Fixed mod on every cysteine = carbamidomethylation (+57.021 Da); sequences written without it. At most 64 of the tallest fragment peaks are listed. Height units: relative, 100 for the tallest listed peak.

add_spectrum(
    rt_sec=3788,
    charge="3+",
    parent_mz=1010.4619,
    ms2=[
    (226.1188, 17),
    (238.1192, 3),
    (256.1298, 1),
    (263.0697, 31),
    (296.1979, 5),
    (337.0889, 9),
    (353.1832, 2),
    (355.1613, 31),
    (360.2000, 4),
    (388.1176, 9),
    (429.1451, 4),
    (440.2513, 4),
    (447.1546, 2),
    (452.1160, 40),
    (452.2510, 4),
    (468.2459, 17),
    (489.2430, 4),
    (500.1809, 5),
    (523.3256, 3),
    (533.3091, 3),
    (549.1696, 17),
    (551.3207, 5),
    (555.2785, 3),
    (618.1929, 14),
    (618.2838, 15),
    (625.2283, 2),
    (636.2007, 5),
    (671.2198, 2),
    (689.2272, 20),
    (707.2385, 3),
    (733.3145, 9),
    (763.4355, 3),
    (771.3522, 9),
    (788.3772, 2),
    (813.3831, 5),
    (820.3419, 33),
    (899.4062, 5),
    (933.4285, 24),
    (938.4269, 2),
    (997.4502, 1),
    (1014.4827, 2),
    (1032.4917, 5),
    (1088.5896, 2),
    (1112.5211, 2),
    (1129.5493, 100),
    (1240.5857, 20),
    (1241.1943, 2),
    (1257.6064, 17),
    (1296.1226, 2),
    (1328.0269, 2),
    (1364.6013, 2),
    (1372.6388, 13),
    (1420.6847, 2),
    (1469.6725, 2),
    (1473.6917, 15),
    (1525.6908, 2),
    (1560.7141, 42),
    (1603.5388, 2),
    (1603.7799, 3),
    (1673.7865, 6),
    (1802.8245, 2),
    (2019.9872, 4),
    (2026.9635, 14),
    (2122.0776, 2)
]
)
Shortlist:
* (ac)-M(ox)M(ox)DPSAPVVPQEISTDQPVLSDEENAR (prob. 0.99)
PTMs: acetylation on the N-terminus, oxidation on M1 and oxidation on M2; Chemical formula: C125H201N33O50S2; Calculated mass: 3028.3641 Da; Precursor mass error: -0.1 ppm; Explained intensity: 87%; Backbone bonds with an ion: 21 of 26; Observed mass: 3028.364 Da; Order taken from the database: P7-V9, P10-Q11, N25-R27
Identified fragments: int. PQ = 226.1188, int. PSA-H2O = 238.1192, int. PSA = 256.1298, int. M(ox)D = 263.0697, int. PVV = 296.1979, b2 = 337.0889, int. PSAP = 353.1832, int. PQE = 355.1613, y3 = 360.2000, b3-CH4SO = 388.1176, int. M(ox)DPS = 447.1546, b3 = 452.1160, int. PSAPV = 452.2510, int. PQEI = 468.2459, y4 = 489.2430, b4 = 549.1696, int. PSAPVV = 551.3207, int. PQEIS = 555.2785, b5-H2O = 618.1929, y5 = 618.2838, b5 = 636.2007, b6-H2O = 689.2272, b6 = 707.2385, y6 = 733.3145, y7 = 820.3419, y8 = 933.4285, b9-CH4SO = 938.4269, y18(2+) = 1014.4827, y9 = 1032.4917, y10-NH3 = 1112.5211, y10 = 1129.5493, y11-NH3 = 1240.5857, y11 = 1257.6064, y12 = 1372.6388, y26(2+) = 1420.6847, b13 = 1469.6725, y13 = 1473.6917, y14 = 1560.7141, y15 = 1673.7865, y16 = 1802.8245

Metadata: Source organism: Schistosoma mansoni. Sample details: material: esophageal fragment; time: adult, 45 days after mouse infection. Protein cleavage by trypsin.